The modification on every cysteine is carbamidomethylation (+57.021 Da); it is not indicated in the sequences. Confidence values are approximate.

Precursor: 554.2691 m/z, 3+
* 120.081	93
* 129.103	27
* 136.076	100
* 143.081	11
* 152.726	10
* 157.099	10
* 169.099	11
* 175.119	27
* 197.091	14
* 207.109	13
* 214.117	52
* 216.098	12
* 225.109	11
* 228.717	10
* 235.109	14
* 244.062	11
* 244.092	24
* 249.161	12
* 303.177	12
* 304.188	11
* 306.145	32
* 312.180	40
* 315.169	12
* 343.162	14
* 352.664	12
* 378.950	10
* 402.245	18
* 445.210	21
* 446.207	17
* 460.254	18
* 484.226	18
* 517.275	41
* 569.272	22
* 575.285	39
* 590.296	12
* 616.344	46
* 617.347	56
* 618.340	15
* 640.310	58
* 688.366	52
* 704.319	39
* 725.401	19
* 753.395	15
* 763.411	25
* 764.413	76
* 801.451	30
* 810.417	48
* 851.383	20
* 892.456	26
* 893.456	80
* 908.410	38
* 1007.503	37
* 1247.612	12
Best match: RGPEEALGFGYGDHR
Confidence: good
PTMs: none
Precursor error: +6.1 ppm
Cleavages seen: 8 of 14
Protein match: DNA, SC166 (AO090166000070, Q2U9P4)
Taxon: Aspergillus oryzae
Residues whose order the peaks leave open: R1-E5, G10-Y11, G12-D13
Interpreted peaks:
* 120.081 = imm(F)
* 136.076 = imm(Y)
* 175.119 = y1
* 312.180 = y2
* 352.664 = y6^2+
* 484.226 = y4
* 569.272 = b5
* 640.310 = b6
* 704.319 = y6
* 725.401 = a7
* 753.395 = b7
* 810.417 = b8
* 851.383 = y7
* 908.410 = y8
Likely interfering peptide: VNEFVDVQR, charge 2, m/z 553.28; its peaks: y2 303.177, b3 343.162, y4 517.275, y5 616.344, y6 763.411, y7 892.456

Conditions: The study covers Lathyrus oleraceus and Aspergillus oryzae RIB40. The study asks how spore inoculum size affects solid-state fermentation of whole yellow pea by Aspergillus oryzae, grown for 7 days. Aqueous extracts of colonized peas from different inoculum sizes were compared by secretome proteomics, alongside enzyme assays, colonization, biomass loss and sporulation. Conditions of this sample: material: aqueous extract of colonized pea; time: 7 days; medium: whole yellow pea (solid-state fermentation). Digestion protease: trypsin. Source instrument: Orbitrap Exploris 480.